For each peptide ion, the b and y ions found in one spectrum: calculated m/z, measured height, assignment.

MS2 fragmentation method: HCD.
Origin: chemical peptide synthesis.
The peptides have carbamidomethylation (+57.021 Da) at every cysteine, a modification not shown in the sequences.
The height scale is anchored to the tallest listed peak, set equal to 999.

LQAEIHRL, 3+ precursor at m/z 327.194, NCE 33
213.135	220	y3²⁺
242.150	40	b2
269.677	90	y4²⁺
288.203	280	y2
334.198	20	y5²⁺
369.716	30	y6²⁺
424.741	100	b7²⁺
425.262	999	y3
538.346	400	y4
555.314	30	b5
667.389	220	y5
738.426	70	y6

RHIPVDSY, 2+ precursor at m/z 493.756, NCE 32
182.081	629	y1
252.656	150	b4²⁺
269.113	350	y2
294.167	180	b2
302.190	60	b5²⁺
359.703	220	b6²⁺
384.140	30	y3
407.251	999	b3
504.304	30	b4
580.261	210	y5
603.373	230	b5
718.399	639	b6
805.432	150	b7

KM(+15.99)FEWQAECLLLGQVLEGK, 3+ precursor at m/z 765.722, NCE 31
147.113	50	y1
204.134	260	y2
333.177	210	y3
369.668	20	b5²⁺
422.250	20	y8²⁺
423.206	10	b3
433.697	70	b6²⁺
446.261	220	y4
469.215	90	b7²⁺
533.737	70	b8²⁺
545.329	100	y5
552.249	90	b4
613.752	110	b9²⁺
670.294	70	b10²⁺
673.388	90	y6
726.836	50	b11²⁺
730.409	999	y7
738.328	110	b5
783.378	10	b12²⁺
843.493	609	y8
866.387	130	b6
937.424	100	b7
956.578	280	y9
1066.466	100	b8
1069.662	80	y10
1226.497	80	b9
1229.692	30	y11
1339.581	70	b10
1452.665	20	b11

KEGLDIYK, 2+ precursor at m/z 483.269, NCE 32
147.113	565	y1
258.145	130	b2
310.176	637	y2
423.260	232	y3
543.277	304	b5
656.361	174	b6
708.393	738	y6
819.425	304	b7
837.435	999	y7

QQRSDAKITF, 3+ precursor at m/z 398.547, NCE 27
166.086	999	y1
207.116	40	b3²⁺
250.632	20	b4²⁺
267.134	360	y2
464.254	70	b8²⁺
469.259	120	y8²⁺
500.258	30	b4
508.313	80	y4
514.778	120	b9²⁺
533.288	130	y9²⁺
579.350	100	y5
615.284	40	b5
686.322	360	b6
694.377	20	y6
814.417	50	b7

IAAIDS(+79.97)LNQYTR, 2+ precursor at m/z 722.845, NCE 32
175.119	140	y1
185.128	999	b2
256.166	899	b3
276.167	190	y2
369.250	20	b4
439.230	200	y3
538.724	20	y8²⁺
567.289	220	y4
595.266	50	y9²⁺
681.331	529	y5
794.416	200	y6
961.414	310	y7
1076.441	330	y8
1189.525	140	y9
1260.562	140	y10
1331.599	60	y11

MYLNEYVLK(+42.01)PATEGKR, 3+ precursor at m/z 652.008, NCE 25
175.119	20	y1
295.111	310	b2
360.235	20	y3
379.711	170	y7²⁺
408.195	70	b3
464.764	70	y8²⁺
521.306	120	y9²⁺
522.238	20	b4
570.840	110	y10²⁺
590.326	30	y5
598.805	20	b9²⁺
651.281	30	b5
661.363	20	y6
716.893	190	y12²⁺
758.416	669	y7
773.915	539	y13²⁺
814.344	10	b6
830.457	999	y14²⁺
911.989	350	y15²⁺
913.412	40	b7
928.521	110	y8
1026.496	60	b8
1041.605	100	y9
1140.674	30	y10

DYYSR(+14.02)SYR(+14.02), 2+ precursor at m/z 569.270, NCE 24
189.135	70	y1
279.098	40	b2
439.230	30	y3
442.161	10	b3
511.756	999	y7²⁺
949.405	70	b7

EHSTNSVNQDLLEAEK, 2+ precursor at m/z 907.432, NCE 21
147.113	120	y1
267.109	799	b2
276.155	120	y2
347.193	290	y3
354.141	200	b3
455.188	80	b4
476.235	280	y4
569.231	140	b5
589.319	140	y5
656.263	70	b6
702.403	180	y6
734.339	90	b13²⁺
755.332	240	b7
769.858	40	b14²⁺
774.381	80	y14²⁺
817.430	140	y7
834.379	130	b15²⁺
842.910	350	y15²⁺
945.489	120	y8
997.433	70	b9
1059.532	649	y9
1112.460	200	b10
1158.600	200	y10
1225.544	110	b11
1245.632	360	y11
1338.628	180	b12
1359.675	230	y12
1460.723	280	y13
1467.671	210	b13
1538.708	80	b14
1547.755	999	y14
1667.751	70	b15

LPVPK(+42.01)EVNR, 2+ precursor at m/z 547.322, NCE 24
175.119	10	y1
211.144	310	b2
310.213	340	b3
388.230	20	y3
392.719	559	y6²⁺
442.253	210	y7²⁺
490.780	380	y8²⁺
517.273	20	y4
687.378	20	y5
784.431	999	y6
883.500	150	y7
980.552	30	y8

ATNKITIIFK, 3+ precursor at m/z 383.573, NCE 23
147.113	320	y1
173.092	220	b2
204.136	80	y3²⁺
260.678	60	y4²⁺
287.135	40	b3
294.181	559	y2
315.184	80	b6²⁺
407.265	699	y3
415.230	90	b4
431.792	130	y7²⁺
488.813	999	y8²⁺
520.349	360	y4
528.314	210	b5
539.337	849	y9²⁺
621.397	509	y5
629.362	330	b6
734.481	340	y6
742.446	90	b7
862.576	80	y7

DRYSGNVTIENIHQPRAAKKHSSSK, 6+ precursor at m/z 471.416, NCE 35
147.113	320	y1
234.145	110	y2
272.135	330	b2
273.138	130	y5²⁺
290.130	30	b5²⁺
321.177	110	y3
337.185	30	y6²⁺
401.233	30	y7²⁺
408.209	260	y4
435.199	200	b3
442.253	60	y12³⁺
487.939	509	y13³⁺
522.231	300	b4
525.634	130	y14³⁺
545.268	150	y5
563.648	230	y15³⁺
579.252	490	b5
598.847	400	y11²⁺
606.662	330	y16³⁺
644.357	130	y17³⁺
662.876	370	y12²⁺
673.363	60	y6
678.040	70	y18³⁺
693.295	999	b6
731.405	470	y13²⁺
787.947	120	y14²⁺
792.363	60	b7
844.969	100	y15²⁺
909.490	80	y16²⁺

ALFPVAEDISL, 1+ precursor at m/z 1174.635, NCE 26
185.128	20	b2
332.197	60	b3
429.250	60	b4
528.318	140	b5
576.288	30	y5
599.355	240	b6
647.325	80	y6
728.398	180	b7
843.425	999	b8
956.509	430	b9
990.514	220	y9
1043.541	140	b10